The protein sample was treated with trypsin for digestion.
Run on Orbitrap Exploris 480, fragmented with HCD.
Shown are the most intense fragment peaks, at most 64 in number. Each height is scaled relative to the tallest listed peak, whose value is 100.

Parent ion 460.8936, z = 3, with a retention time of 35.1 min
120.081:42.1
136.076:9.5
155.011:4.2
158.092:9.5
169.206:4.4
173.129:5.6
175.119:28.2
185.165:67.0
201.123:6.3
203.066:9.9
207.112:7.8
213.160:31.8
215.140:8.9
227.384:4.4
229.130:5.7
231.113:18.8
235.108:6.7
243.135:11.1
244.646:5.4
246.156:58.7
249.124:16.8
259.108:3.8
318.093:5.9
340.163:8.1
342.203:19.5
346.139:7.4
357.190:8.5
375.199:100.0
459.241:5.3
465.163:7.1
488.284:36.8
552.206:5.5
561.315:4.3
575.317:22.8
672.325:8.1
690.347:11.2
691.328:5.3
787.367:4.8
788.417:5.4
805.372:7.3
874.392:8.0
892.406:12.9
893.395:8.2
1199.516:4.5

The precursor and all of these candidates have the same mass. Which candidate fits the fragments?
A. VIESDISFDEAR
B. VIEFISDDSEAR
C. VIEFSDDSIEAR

It's C: VIEFSDDSIEAR. The matched b and y ions number 5 for A, 6 for B and 13 for C.

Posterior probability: 99%
Fragment annotation:
375.20: y3
185.17: a2
246.16: y2
120.08: imm F
488.28: y4
213.16: b2
175.12: y1
575.32: y5
342.20: b3
892.41: y8
690.35: y6
243.14: internal IE
203.07: internal SD
158.09: y1-NH3
215.14: internal IE-CO
357.19: y3-H2O
893.40: b8
672.33: y6-H2O
874.39: y8-H2O
207.11: internal FS-CO
805.37: y7
465.16: internal FSDD
235.11: internal FS
201.12: internal SI
318.09: internal SDD
229.13: y2-NH3
173.13: internal SI-CO
244.65: y4++
691.33: b6
787.37: y7-H2O